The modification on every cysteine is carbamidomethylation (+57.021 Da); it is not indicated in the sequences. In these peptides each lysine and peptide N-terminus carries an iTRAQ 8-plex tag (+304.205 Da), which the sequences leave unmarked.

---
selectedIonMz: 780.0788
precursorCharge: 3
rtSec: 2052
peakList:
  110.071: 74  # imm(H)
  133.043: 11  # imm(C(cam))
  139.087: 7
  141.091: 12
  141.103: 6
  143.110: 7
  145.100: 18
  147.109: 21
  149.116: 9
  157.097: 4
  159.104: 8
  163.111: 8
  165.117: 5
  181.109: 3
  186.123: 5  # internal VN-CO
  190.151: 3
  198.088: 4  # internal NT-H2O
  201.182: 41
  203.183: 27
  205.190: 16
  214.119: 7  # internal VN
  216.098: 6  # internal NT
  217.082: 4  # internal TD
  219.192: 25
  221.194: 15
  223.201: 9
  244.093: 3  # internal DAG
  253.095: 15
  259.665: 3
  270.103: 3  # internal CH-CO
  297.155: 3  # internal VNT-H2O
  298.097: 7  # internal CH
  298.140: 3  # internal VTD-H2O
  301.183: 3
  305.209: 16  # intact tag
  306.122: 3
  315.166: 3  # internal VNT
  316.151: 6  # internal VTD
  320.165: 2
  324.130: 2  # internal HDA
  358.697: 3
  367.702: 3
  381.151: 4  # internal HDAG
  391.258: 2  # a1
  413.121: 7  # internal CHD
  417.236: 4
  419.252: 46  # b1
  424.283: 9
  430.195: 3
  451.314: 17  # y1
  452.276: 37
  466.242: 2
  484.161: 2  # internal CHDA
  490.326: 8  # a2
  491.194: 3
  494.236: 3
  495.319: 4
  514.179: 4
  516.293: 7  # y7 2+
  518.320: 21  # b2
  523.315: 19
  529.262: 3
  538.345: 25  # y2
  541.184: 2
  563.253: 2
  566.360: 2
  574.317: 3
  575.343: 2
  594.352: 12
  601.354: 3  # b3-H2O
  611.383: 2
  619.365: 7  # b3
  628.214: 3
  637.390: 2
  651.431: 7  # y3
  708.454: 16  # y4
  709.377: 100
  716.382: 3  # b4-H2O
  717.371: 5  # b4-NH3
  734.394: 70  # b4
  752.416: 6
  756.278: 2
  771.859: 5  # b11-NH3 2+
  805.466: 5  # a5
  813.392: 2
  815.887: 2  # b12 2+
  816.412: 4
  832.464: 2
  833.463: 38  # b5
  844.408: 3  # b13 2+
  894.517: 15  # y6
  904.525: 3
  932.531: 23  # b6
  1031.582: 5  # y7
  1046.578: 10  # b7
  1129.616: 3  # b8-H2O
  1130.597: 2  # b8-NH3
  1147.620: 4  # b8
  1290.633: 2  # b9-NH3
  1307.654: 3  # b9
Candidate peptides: {"NVTDVVNTCHDAGISK": "99%"}
Modifications: only the fixed ones | Theoretical neutral mass: 2337.2208 Da | Explained intensity: 51% | From protein: RNA-splicing ligase RtcB homolog (RTCB, A0A452GA81) | Location: 477-492 | Taxon: Capra hircus | Neutral mass: 2337.215 Da | Residues the ladder does not order: D11-A12

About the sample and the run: Sample from Capra hircus. Sample details: strain: Anhui white goat; material: ovary; itraq mix: prepubertal and pubertal ovaries. The peptides result from digestion with trypsin. Instrument | Q Exactive HF.